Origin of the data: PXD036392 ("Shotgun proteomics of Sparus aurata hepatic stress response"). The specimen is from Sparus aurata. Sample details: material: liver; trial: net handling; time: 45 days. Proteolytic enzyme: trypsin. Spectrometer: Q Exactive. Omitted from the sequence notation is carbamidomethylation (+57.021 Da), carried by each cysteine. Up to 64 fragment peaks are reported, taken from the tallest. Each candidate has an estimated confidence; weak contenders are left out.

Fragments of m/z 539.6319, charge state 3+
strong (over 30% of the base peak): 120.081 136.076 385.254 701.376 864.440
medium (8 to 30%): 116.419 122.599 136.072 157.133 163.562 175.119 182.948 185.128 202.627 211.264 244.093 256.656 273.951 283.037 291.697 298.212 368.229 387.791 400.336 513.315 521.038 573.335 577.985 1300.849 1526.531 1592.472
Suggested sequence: LAIVDQLYGMQPLR
Confidence in the match: 99%
Formula: C73H121N19O20S
Precursor error: -1.1 ppm
Explained intensity: 62%
Backbone bonds with an ion: 7 of 13
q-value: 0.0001
Protein: Asparagine synthetase [glutamine-hydrolyzing] (ASNS, A0A671WEI7)
Location: 50-63
Organism: Sparus aurata
Observed mass: 1615.874 Da
Annotated peaks:
136.076,imm Y
157.133,a2
175.119,y1
185.128,b2
244.093,int(DQ)
298.212,b3
368.229,y3-NH3
385.254,y3
513.315,y4
701.376,y6
864.440,y7